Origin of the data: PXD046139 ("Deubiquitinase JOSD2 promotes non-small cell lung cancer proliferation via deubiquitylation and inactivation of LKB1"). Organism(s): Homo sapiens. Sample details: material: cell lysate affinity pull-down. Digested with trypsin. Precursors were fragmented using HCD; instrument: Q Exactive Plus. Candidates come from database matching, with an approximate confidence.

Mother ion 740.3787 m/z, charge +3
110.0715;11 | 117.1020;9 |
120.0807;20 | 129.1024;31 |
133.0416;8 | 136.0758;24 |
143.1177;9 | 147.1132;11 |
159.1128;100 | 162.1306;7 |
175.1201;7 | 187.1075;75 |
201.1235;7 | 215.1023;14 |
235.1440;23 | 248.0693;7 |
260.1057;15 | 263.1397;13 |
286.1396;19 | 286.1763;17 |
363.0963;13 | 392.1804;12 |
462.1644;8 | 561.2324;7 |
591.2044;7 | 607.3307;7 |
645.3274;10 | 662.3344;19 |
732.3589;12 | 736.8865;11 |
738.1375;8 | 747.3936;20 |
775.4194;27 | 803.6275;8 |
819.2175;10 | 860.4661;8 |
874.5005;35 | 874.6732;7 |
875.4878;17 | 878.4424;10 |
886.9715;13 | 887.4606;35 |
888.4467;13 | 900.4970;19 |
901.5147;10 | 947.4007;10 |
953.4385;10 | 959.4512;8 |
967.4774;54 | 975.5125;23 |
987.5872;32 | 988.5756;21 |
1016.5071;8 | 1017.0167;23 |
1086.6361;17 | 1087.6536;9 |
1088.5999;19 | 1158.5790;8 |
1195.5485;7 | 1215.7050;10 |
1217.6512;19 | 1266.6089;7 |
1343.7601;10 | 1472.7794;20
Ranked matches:
1) SVVC(cam)SDVEQQ(deam)VIVIEEEKK: 70%
2) SVVC(cam)SDVEQ(deam)QVIVIEEEKK: 30%
These differ only in where the modification sits.
Protein match: Probable ATP-dependent RNA helicase DDX46 (DDX46, Q7L014) | Protein positions: 587-605 | Organism: Homo sapiens | Neutral mass: 2218.114 Da
Matched peaks for the leading candidate: 147.1132: y1, 662.3344: y5, 775.4194: y6, 874.5005: y7, 987.5872: y8, 1086.6361: y9, 1215.7050: y10, 1343.7601: y11, 1472.7794: y12, 736.8865: y12^2, 887.4606: y15^2, 967.4774: y16^2, 1017.0167: y17^2, 187.1075: b2, 286.1763: b3, 129.1024: y1-H2O, 878.4424: y15-H2O^2, 159.1128: a2, 215.1023: int. DV, 248.0693: int. C(cam)S, 260.1057: int. VC(cam), 363.0963: int. C(cam)SD, 462.1644: int. VC(cam)SD, 133.0416: immonium C(cam)